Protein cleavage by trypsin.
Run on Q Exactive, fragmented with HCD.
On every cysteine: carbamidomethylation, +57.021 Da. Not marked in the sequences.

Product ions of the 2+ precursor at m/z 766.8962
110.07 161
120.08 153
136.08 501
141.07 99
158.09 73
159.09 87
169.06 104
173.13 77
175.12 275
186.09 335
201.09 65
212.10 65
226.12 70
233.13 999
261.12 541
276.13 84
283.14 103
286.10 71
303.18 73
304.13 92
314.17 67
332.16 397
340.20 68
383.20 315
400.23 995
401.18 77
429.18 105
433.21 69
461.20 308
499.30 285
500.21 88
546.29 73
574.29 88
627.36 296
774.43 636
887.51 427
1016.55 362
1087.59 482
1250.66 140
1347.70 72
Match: ANPYAELFQVPGAR, 99%
Mods: none | Theoretical neutral mass: 1531.7783 Da | Cleavages seen: 11 of 13 | Residues whose order the peaks leave open: A1-N2, G12-A13
Peak annotations:
233.13 internal-PY-CO
400.23 y4
774.43 y7
261.12 internal-PY
136.08 imm(Y)
1087.59 y10
887.51 y8
332.16 internal-PYA
1016.55 y9
186.09 b2
383.20 y4-NH3
461.20 internal-PYAE
627.36 y6
499.30 y5
175.12 y1
120.08 imm(F)
1250.66 y11
429.18 b4-NH3
169.06 b2-NH3
283.14 b3
574.29 internal-PYAEL
500.21 b5-NH3
276.13 internal-FQ
303.18 y3
158.09 a2
1347.70 y12
226.12 internal-PGA
314.17 internal-AEL
212.10 internal-NP
201.09 internal-AE